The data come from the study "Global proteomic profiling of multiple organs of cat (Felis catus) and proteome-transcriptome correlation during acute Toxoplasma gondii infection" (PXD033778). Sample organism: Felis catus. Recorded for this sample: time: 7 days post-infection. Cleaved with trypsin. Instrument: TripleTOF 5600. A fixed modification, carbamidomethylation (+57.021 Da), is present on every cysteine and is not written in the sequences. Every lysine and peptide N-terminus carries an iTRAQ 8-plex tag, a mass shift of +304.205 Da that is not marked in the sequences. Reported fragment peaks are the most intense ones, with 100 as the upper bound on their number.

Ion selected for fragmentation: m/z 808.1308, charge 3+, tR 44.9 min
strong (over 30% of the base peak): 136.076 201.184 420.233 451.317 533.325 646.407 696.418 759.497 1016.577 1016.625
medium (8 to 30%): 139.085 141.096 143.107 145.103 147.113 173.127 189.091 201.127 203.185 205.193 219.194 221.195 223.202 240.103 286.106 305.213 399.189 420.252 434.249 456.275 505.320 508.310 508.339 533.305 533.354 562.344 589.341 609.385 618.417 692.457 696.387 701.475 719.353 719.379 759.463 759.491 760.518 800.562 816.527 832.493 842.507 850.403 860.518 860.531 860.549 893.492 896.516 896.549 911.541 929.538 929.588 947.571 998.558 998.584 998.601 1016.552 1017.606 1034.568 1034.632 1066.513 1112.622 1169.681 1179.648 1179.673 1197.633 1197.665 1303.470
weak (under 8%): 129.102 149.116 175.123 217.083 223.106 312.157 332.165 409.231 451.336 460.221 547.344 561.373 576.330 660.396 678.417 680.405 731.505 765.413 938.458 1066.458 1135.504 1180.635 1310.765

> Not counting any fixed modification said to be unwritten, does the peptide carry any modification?
None to report.

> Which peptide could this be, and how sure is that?
DLLLTSSYLSESISTGK, fairly confident

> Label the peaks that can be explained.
[(646.41, "b3"), (696.42, "y4"), (136.08, "imm(Y)"), (451.32, "y1"), (533.33, "b2"), (420.23, "b1"), (508.34, "y2"), (609.39, "y3"), (860.53, "b5"), (305.21, "intact tag"), (1179.65, "b8-H2O"), (618.42, "a3"), (1112.62, "y8"), (1197.67, "b8"), (947.57, "b6"), (505.32, "a2"), (759.49, "b4"), (678.42, "y4-H2O"), (1310.77, "b9")]

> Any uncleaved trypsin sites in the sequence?
No missed cleavages.

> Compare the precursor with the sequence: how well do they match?
We calculate m/z 808.1227, so the error is +10.0 ppm.

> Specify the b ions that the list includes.
b1, b2, b3, b4, b5, b6, b8 and b9.